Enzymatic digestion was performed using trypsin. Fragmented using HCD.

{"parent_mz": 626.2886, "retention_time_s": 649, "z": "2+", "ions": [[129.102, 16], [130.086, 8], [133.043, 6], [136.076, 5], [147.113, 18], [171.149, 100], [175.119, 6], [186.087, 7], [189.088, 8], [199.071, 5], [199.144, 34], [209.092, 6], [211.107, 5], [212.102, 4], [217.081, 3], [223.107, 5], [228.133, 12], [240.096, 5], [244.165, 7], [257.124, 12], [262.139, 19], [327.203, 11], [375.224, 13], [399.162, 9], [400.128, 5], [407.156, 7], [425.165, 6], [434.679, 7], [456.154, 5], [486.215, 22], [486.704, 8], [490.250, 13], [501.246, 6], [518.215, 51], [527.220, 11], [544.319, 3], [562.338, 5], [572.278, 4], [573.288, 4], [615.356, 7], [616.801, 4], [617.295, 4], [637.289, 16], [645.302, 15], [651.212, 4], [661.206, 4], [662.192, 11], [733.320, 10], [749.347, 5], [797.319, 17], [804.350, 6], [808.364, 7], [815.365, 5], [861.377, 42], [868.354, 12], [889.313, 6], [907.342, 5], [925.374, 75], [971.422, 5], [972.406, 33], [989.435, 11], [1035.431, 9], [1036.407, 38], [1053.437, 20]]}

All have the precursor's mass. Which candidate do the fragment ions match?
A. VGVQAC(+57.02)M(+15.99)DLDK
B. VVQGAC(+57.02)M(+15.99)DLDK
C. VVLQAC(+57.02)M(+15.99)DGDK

Choice B, VVQGAC(+57.02)M(+15.99)DLDK. Looking at matched b and y ions, we get 9 for A, 14 for B and 5 for C.

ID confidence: very high
Ions assigned:
y1-H2O 129.102
y1-NH3 130.086
immonium C(cam) 133.043
y1 147.113
a2 171.149
internal QG 186.087
b2 199.144
internal VQ 228.133
internal QGA 257.124
y2 262.139
b3 327.203
y3 375.224
y6²⁺ 399.162
y7²⁺ 434.679
y4 490.250
y9-H2O²⁺ 518.215
y9²⁺ 527.220
y5-CH4SO 573.288
y5 637.289
y6-CH4SO 733.320
y6 797.319
y7-CH4SO 804.350
y8-CH4SO 861.377
y7 868.354
y8 925.374
y9-CH4SO 989.435
y9-H2O 1035.431
y9-NH3 1036.407
y9 1053.437